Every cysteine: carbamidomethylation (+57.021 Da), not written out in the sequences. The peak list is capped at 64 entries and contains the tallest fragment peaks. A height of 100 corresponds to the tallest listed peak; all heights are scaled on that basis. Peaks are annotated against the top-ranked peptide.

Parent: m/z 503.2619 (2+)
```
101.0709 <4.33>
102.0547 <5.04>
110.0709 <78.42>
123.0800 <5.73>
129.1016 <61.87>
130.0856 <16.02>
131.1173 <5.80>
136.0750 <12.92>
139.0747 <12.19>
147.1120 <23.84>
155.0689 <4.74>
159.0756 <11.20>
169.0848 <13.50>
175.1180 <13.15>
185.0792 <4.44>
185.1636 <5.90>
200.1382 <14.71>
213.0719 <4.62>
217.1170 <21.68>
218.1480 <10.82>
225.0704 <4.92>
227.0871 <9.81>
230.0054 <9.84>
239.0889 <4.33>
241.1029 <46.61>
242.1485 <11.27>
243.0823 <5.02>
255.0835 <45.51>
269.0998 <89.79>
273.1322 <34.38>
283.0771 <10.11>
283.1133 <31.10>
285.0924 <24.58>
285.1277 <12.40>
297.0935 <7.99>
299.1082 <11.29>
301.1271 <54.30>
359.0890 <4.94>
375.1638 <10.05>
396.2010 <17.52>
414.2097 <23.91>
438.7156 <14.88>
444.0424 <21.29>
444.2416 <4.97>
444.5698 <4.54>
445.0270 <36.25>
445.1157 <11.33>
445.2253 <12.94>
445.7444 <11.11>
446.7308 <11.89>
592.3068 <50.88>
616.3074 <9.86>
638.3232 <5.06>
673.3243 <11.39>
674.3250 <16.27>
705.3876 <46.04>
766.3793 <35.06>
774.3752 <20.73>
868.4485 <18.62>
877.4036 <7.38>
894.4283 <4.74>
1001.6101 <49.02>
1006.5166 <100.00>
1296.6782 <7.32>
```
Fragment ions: y1 +K = 147.1120; y2 +A = 218.1480; y5 +PYN = 592.3068; y6 +I = 705.3876; y7 +Y = 868.4485; b2 +HY = 301.1271; b3 +I = 414.2097; b5 +PY = 674.3250; y1-H2O = 129.1016; y1-NH3 = 130.0856; y2-H2O = 200.1382; b2-H2O = 283.1133; b3-H2O = 396.2010; a2 = 273.1322; internal-PYN = 375.1638; immonium H = 110.0709; immonium Y = 136.0750
Putative peptide: HYIPYNAK 99%
Calculated mass: 1004.5080 Da
Matched intensity: 40%
Source protein: PTB domain-containing engulfment adapter protein 1 (Gulp1, Q8K2A1)
Location: 23-30
Order not shown by the fragments: P4-Y5

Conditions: Organisms in this study: Homo sapiens and Mus musculus. Sample details: method: HCD, Orbitrap MS/MS peak list (MaxQuant). Peptides were generated by digestion with trypsin. The peak lists were processed by MaxQuant, which moves fragments of known charge to their 1+ m/z.